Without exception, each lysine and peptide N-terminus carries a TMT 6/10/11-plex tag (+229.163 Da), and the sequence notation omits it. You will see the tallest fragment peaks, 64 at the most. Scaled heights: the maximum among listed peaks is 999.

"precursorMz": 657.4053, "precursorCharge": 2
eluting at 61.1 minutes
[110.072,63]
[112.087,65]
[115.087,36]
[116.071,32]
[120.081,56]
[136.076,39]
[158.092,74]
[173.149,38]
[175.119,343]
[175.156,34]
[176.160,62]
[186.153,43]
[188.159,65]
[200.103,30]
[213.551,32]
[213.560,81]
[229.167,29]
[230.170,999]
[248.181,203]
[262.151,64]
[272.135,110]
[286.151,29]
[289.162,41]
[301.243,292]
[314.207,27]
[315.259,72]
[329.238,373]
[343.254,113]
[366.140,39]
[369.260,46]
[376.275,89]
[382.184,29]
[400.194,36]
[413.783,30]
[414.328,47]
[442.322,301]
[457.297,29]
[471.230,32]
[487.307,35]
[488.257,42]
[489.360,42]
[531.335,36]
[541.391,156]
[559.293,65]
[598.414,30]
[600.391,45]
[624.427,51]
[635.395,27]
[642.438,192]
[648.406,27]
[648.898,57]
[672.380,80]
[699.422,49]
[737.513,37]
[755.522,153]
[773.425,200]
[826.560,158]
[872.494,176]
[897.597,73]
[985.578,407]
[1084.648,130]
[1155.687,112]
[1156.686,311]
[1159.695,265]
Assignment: VLVTLAAQNR
Chance of being right: 99%
Calculated monoisotopic mass: 1312.8030 Da | Mass error: -5.3 ppm | Bond coverage: 9 of 9 | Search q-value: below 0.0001 | Organism: Equus caballus | Measured neutral mass: 1312.796 Da | Order not shown by the fragments: none
Ion assignments: imm(R-NH3) (112.087), y1-NH3 (158.092), y1 (175.119), int AQ (200.103), intact tag (230.170), y2-NH3 (272.135), y2 (289.162), a1 (301.243), int LVT (314.207), b1 (329.238), y3-NH3 (400.194), a2 (414.328), b2 (442.322), y4-NH3 (471.230), y4 (488.257), b3 (541.391), y5 (559.293), b4-H2O (624.427), b4 (642.438), precursor-H2O 2+ (648.406), precursor-NH3 2+ (648.898), y6 (672.380), b5-H2O (737.513), b5 (755.522), y7 (773.425), b6 (826.560), y8 (872.494), b7 (897.597), y9 (985.578)

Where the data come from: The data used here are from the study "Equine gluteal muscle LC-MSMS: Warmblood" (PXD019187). Origin (species): Equus caballus. Conditions of this sample: strain: Warmblood; material: gluteus medius muscle; mixed groups: myofibrillar myopathy and control horses in one TMT10 set; extract: RIPA buffer protein extract, tryptic peptides. The peptides result from digestion with trypsin. Instrument = Q Exactive HF.